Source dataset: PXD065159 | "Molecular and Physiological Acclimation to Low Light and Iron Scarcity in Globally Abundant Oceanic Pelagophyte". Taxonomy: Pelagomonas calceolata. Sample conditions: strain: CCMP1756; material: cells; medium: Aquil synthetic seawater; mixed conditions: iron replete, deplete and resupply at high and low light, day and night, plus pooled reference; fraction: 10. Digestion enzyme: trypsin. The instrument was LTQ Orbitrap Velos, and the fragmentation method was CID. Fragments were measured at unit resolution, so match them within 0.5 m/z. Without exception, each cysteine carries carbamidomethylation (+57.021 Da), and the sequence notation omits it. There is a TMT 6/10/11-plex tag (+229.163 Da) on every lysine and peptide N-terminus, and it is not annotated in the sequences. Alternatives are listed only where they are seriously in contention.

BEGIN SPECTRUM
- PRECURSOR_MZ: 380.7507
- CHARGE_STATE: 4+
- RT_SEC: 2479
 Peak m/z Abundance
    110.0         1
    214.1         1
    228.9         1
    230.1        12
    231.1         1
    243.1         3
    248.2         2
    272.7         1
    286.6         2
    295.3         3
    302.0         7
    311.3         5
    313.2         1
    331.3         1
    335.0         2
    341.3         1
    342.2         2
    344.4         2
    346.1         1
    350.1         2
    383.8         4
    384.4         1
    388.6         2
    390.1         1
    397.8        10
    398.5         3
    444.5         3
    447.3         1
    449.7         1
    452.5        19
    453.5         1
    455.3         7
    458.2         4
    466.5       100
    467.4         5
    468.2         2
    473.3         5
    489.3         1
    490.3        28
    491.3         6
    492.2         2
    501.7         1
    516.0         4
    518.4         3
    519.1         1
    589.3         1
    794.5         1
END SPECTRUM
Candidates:
- VRPVLHVNK | 0.99
Modifications: only the fixed ones
Molecular formula: C64[13C]8H124N18[15N]2O15
Mass error: -1.8 ppm
Backbone bonds with an ion: 4 of 8
Protein match: Tr-type G domain-containing protein (PECAL_5P09360, A0A8J2X5M9)
Residues: 181-189
Observed mass: 1518.974 Da
Order not shown by the fragments: V1-R2, P3-L5, N8-K9
Fragment matches: {"y(3)^2": 295.3, "b(5)^2": 397.8, "b(6)^2": 466.5, "y(2)-NH3": 473.3, "y(2)": 490.3, "y(2) M+1": 491.3, "b(7)^2": 516.0, "y(7)^2": 518.4}